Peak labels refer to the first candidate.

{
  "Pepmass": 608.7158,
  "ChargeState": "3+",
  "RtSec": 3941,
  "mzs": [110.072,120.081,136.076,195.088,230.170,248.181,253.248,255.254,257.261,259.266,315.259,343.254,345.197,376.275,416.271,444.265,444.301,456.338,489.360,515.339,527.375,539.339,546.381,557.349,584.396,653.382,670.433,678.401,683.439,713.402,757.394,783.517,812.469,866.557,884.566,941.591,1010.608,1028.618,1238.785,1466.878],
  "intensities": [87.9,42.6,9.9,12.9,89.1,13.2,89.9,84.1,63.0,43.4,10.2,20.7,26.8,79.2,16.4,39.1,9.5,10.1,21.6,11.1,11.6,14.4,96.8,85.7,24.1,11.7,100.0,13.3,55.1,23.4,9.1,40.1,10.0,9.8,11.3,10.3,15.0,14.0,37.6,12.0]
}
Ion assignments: 110.072 (immonium H) | 195.088 (internal-HG) | 230.170 (whole tag) | 345.197 (b1) | 376.275 (y1) | 416.271 (a2) | 444.265 (b2) | 489.360 (y2) | 539.339 (b3-H2O) | 546.381 (y3) | 557.349 (b3) | 670.433 (b4) | 683.439 (y4) | 783.517 (b5) | 866.557 (b6-H2O) | 884.566 (b6) | 941.591 (b7) | 1010.608 (b8-H2O) | 1028.618 (b8)
Likeliest peptide: (tmt)-DVLLLTGSLHGIK(tmt) (0.99)
Modifications: a TMT 6/10/11-plex tag on the N-terminus and a TMT 6/10/11-plex tag on K13
Chemical formula: C78[13C]8H148N18[15N]2O22
Intensity explained: 60%
Species: Pisum sativum
Order not fixed by the main ion series: none

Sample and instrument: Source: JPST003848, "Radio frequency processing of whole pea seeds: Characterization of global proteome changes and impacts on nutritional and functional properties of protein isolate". Organism: Lathyrus oleraceus subsp. oleraceus. Peptides were produced with trypsin as the protease. The peptides were measured on Q Exactive.